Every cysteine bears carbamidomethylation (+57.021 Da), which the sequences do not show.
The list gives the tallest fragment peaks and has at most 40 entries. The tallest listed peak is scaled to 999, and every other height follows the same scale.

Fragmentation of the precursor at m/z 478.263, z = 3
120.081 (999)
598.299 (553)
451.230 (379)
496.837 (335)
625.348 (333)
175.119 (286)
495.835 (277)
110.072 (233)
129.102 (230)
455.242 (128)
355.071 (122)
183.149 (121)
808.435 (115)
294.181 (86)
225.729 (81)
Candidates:
  VFAHVAPIFFER | fairly confident
Calculated monoisotopic mass: 1431.7663 Da; Share of listed intensity explained: 71%; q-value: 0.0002
Assignments:
120.081 (999) imm(F)
598.299 (553) y4
451.230 (379) y3
496.837 (335) unassigned
625.348 (333) b6
175.119 (286) y1
495.835 (277) unassigned
110.072 (233) imm(H)
129.102 (230) unassigned
455.242 (128) b4
355.071 (122) unassigned
183.149 (121) unassigned
808.435 (115) y6
294.181 (86) unassigned
225.729 (81) unassigned

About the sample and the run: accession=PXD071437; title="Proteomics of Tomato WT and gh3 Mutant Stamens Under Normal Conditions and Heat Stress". Species of origin: Solanum lycopersicum. Sample conditions: strain: Micro-Tom; material: stamens from 10 mm floral buds. For digestion, trypsin was used. Spectrometer: Q Exactive.